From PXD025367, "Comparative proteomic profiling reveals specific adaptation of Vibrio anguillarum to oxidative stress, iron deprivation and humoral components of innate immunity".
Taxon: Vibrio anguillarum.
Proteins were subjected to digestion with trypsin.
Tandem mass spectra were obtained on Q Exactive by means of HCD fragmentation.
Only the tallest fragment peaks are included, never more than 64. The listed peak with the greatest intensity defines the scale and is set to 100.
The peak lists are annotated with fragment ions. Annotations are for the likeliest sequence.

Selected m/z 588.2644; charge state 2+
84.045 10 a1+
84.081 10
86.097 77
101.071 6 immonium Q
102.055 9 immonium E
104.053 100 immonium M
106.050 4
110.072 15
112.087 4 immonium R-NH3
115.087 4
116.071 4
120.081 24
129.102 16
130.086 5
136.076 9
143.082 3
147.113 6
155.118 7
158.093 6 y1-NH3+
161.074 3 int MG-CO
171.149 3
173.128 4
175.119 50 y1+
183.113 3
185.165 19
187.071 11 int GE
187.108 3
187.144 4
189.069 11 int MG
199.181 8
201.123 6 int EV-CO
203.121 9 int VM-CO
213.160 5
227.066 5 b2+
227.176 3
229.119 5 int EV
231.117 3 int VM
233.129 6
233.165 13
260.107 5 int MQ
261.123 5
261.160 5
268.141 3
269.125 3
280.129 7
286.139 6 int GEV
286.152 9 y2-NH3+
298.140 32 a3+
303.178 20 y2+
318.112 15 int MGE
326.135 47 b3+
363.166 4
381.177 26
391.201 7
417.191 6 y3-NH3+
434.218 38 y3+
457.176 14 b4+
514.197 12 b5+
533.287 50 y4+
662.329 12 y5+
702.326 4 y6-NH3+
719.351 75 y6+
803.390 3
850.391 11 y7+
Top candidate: [Gln->pyro-Glu]-QDVMGEVMQR [firm]
Formula: C47H78N14O17S2
Mass error: +2.7 ppm
Explained intensity: 65%
Species: Vibrio anguillarum
Measured neutral mass: 1174.514 Da
Order taken from the database: Q1-D2